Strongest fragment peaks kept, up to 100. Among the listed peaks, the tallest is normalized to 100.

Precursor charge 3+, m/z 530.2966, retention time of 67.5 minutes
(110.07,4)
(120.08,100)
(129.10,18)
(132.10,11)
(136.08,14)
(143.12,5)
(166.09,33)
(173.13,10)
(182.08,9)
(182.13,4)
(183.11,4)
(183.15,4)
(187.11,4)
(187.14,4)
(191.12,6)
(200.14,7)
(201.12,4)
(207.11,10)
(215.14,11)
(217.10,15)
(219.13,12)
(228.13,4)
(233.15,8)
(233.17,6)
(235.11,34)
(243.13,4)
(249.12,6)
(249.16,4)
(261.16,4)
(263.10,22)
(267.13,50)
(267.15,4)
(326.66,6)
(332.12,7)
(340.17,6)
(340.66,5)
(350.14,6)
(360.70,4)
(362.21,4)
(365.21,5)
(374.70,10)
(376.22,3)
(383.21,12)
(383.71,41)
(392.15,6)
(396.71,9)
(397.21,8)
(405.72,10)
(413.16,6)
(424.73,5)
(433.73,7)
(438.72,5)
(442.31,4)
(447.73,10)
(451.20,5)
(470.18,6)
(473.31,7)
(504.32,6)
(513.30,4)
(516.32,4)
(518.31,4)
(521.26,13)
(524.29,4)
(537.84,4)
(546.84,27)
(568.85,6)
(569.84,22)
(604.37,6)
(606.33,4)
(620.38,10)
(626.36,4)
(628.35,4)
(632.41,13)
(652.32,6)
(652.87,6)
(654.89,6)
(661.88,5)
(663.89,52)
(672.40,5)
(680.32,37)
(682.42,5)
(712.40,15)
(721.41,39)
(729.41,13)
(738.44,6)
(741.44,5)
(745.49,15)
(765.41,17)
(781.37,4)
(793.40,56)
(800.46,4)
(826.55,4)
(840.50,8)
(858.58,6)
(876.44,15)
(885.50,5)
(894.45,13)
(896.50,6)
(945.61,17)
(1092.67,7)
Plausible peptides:
  FDSFFSLIKKGKAT (0.99)
Mods: none; Monoisotopic mass: 1587.8661 Da; Error: +1.2 ppm; Bond coverage: 10 of 13; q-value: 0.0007; From protein: Carbamoyl-phosphate synthase [ammonia], mitochondrial (CPS1, P31327); Taxon: Homo sapiens
Assignments:
y4	376.22
y5	504.32
y6	632.41
y7	745.49
y8	858.58
y9	945.61
y9(2+)	473.31
y10	1092.67
y10(2+)	546.84
y11(2+)	620.38
y12(2+)	663.89
y13(2+)	721.41
b2	263.10
b3	350.14
y10-H2O(2+)	537.84
y12-H2O(2+)	654.89
y13-H2O(2+)	712.40
b3-H2O	332.12
a2	235.11
precursor-H2O(3+)	524.29
KKGK internal	442.31
imm F	120.08

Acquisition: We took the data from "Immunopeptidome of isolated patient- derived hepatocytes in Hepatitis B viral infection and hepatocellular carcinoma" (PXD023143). Sample organism: Homo sapiens. Recorded for this sample: extract: HLA-I bound peptides (immunoprecipitation). The workflow contained no protease digestion step. Which instrument and fragmentation? Orbitrap Fusion Lumos and HCD.